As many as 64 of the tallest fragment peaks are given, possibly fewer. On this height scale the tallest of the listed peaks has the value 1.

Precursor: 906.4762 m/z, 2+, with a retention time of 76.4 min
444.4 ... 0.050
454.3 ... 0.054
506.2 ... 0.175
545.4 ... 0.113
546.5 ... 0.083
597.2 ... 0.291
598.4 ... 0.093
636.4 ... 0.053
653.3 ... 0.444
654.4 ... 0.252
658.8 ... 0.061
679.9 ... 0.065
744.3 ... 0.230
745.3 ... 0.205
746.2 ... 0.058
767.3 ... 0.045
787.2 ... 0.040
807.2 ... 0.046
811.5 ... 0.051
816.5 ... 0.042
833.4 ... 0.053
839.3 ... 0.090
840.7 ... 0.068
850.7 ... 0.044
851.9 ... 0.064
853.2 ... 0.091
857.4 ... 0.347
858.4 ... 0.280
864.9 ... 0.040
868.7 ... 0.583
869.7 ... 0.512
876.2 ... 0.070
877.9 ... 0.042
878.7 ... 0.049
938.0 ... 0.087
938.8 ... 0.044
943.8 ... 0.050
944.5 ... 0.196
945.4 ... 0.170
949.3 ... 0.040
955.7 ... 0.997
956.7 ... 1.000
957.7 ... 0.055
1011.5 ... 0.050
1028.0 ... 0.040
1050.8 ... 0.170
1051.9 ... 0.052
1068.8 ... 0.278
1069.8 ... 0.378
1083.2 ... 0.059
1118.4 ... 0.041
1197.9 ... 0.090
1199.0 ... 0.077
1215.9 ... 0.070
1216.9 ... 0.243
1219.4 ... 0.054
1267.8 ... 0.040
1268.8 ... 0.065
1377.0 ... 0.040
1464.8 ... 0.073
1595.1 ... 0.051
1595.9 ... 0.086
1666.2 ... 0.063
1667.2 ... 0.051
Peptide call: (+27.99)-YMNC(+57.02)FLSPLLTLLAK
P(correct): 85%
Runners-up: none of these [15%]
Modified residues: formylation on the N-terminus and carbamidomethylation on C4
Formula: C84H134N18O22S2
Precursor mass error: +0.9 ppm
Explained intensity: 41%
Bonds covered: 6 of 14
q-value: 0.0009
Neutral mass: 1810.938 Da
Stretches of unproven order: Y1-C4, P8-L10, L12-K15
Peak annotations: 444.4 is y4+; 545.4 is y5+; 597.2 is b4+; 598.4 is b4+ 13C; 744.3 is b5+; 839.3 is b6-H2O+; 850.7 is y8-H2O+; 857.4 is b6+; 868.7 is y8+; 944.5 is b7+; 955.7 is y9+; 1050.8 is y10-H2O+; 1051.9 is y10-H2O+ 13C; 1068.8 is y10+; 1197.9 is y11-H2O+; 1199.0 is y11-H2O+ 13C; 1215.9 is y11+; 1267.8 is b10+; 1464.8 is b12-NH3+

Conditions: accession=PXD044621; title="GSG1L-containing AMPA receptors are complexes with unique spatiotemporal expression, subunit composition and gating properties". The sample is from Rattus norvegicus. The study characterises AMPA receptor complexes containing the auxiliary subunit GSG1L in rat brain. GSG1L-containing complexes were affinity purified from solubilized brain membranes of wild-type rats with three anti-GSG1L antibodies, with GSG1L knockout brain as negative control, and co-purified proteins were quantified by LC-MS/MS. Recorded for this sample: material: brain membranes; extract: affinity purified protein complexes, in-gel tryptic digest. Proteolysis was carried out with trypsin. Mass spectrometer: LTQ Orbitrap Elite. MS2 resolution: low (0.5 m/z tolerance).